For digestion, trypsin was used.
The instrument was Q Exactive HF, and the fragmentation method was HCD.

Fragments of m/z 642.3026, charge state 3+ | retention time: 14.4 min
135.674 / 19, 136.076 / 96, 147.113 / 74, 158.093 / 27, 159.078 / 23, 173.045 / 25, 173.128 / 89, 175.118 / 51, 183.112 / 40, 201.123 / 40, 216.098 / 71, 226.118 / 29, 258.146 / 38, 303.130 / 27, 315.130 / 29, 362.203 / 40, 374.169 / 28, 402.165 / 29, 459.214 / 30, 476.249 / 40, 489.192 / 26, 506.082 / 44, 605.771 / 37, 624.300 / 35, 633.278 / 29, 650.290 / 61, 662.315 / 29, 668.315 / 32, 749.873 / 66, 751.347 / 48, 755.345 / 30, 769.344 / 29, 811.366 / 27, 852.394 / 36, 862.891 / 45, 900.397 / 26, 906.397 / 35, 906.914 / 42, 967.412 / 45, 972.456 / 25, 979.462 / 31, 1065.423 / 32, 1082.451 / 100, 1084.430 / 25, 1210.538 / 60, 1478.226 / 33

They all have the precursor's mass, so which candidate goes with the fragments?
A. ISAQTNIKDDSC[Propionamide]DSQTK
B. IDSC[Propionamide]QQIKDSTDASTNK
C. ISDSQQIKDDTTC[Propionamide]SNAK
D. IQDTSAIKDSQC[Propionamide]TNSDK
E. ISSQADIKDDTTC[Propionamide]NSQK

Option E. Matched ions (b and y): 4 for A, 3 for B, 4 for C, 2 for D and 15 for E.

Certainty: fairly confident, 90%
What each peak is:
ion	m/z
y1	147.11
a2	173.13
b2-18	183.11
b2	201.12
int. SQ	216.10
y2-17	258.15
int. SSQ	303.13
int. QAD	315.13
y3	362.20
int. SSQA	374.17
y4-17	459.21
y4	476.25
y10^2	605.77
y5	650.29
y11^2	662.32
y6	751.35
y13^2	755.35
y7	852.39
y15^2	862.89
y16^2	906.40
y8	967.41
y9-17	1065.42
y9	1082.45
y10	1210.54